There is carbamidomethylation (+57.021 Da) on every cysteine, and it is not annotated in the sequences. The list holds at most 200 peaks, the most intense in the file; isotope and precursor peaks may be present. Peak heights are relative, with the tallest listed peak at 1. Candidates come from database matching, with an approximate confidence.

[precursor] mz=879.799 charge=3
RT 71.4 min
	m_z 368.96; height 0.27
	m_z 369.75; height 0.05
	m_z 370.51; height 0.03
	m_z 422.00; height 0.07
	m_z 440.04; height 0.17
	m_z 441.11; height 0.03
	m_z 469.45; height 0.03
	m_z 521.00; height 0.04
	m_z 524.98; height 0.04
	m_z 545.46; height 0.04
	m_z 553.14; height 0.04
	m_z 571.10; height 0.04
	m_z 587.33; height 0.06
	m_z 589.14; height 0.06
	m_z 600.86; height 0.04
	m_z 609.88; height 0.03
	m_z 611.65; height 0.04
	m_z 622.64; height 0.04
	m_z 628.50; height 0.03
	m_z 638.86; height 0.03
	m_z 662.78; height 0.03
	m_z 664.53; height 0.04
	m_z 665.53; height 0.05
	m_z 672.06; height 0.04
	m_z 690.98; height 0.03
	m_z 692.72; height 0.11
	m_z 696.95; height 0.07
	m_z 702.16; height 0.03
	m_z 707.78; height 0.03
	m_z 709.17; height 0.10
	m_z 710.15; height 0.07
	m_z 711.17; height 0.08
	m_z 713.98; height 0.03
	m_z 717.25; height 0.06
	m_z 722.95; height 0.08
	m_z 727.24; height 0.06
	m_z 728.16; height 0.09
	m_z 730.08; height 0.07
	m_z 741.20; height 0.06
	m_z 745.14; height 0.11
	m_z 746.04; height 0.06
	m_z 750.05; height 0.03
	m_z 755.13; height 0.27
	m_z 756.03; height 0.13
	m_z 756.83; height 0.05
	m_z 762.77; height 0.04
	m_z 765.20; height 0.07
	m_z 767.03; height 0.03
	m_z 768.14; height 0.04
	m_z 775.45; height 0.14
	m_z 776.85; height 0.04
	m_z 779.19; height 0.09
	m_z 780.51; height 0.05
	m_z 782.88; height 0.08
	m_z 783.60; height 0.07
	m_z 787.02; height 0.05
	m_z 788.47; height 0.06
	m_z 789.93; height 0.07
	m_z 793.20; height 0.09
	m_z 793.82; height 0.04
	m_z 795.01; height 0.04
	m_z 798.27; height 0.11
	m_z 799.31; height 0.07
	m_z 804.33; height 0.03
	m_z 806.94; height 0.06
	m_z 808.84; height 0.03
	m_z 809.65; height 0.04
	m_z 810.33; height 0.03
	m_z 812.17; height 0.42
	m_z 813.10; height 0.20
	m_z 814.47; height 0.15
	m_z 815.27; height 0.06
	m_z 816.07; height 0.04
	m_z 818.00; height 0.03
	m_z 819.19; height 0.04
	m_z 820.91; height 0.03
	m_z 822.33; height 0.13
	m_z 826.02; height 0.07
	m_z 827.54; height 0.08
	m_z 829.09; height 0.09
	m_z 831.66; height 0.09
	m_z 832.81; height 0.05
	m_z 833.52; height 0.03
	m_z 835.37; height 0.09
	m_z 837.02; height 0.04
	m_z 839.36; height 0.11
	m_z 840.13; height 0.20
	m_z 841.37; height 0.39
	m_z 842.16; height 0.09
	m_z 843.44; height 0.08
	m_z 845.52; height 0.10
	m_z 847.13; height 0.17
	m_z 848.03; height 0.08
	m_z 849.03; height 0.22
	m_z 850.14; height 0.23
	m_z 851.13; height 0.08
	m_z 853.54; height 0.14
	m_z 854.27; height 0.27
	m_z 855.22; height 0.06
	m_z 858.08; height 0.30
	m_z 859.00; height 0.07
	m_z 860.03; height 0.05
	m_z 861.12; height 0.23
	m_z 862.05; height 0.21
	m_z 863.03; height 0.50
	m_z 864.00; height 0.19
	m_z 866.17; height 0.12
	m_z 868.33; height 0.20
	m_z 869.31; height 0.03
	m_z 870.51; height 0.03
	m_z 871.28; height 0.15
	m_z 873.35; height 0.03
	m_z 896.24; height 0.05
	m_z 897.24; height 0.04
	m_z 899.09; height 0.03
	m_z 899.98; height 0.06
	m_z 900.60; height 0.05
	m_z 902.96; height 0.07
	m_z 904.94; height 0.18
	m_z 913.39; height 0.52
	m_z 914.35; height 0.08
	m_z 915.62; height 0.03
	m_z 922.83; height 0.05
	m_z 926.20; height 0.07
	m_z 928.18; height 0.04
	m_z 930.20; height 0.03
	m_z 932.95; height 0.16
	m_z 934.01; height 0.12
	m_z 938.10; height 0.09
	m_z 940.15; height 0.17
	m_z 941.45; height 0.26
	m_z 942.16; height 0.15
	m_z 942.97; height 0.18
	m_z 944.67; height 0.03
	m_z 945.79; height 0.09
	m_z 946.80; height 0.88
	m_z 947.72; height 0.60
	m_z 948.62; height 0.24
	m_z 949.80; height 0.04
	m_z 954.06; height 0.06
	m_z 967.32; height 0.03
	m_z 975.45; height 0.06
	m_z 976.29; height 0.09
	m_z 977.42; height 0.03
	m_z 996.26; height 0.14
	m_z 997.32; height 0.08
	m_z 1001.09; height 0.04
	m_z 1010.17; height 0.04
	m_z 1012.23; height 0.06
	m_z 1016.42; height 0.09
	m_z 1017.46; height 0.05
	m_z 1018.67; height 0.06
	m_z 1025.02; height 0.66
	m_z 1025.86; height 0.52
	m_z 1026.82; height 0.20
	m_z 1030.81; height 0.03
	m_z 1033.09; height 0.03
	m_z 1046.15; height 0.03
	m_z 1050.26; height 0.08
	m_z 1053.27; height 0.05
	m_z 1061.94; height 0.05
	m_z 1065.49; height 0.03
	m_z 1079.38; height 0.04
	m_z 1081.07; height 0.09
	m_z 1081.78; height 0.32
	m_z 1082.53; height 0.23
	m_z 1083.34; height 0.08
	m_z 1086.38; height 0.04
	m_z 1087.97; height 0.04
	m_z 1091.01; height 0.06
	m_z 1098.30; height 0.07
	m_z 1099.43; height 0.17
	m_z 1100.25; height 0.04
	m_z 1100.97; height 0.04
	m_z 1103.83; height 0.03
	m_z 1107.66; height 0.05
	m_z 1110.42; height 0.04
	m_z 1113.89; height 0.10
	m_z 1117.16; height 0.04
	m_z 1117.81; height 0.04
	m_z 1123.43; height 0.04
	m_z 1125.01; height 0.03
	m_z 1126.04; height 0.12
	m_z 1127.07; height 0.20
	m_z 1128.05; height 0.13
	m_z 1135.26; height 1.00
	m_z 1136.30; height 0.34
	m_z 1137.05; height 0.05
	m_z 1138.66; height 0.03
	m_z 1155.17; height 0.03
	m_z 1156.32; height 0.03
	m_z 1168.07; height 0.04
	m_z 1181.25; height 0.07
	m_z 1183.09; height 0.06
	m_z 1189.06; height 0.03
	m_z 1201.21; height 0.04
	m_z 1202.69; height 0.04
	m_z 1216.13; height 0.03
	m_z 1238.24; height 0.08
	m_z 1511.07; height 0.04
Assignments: y3+ +PPR at 368.96; y4+ +A at 440.04; y7+ +PAF at 755.13; y8+ +G at 812.17; y9+ +Q at 940.15; y18++ at 946.80; y19++ +V at 996.26; y20++ +G at 1025.02; y21++ +L at 1081.78; b6+ at 589.14; b16++ at 793.20; b18++ +LQ at 913.39; b19++ +G at 942.16; b22++ +PAF at 1099.43; b23++ +A at 1135.26; b19-H2O++ at 932.95; b23-H2O++ at 1126.04; b8+ or y14++ at 745.14; y4+ M+1 at 441.11; y7+ M+1 at 756.03; y8+ M+1 at 813.10
Likeliest peptide: SSTSLLGVPLGHNSSFLQGPAFAPPR
Estimated confidence: confident, 99%
Chemical formula: C119H185N33O35 | Explained intensity: 29% | Cleavages seen: 10 of 25 | Stretches of unproven order: S1-L5, P9-F16, P20-F22, P24-R26

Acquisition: Digestion of the proteins employed trypsin. Fragmented using CID. Fragment masses are of low resolution, good to about 0.5 m/z.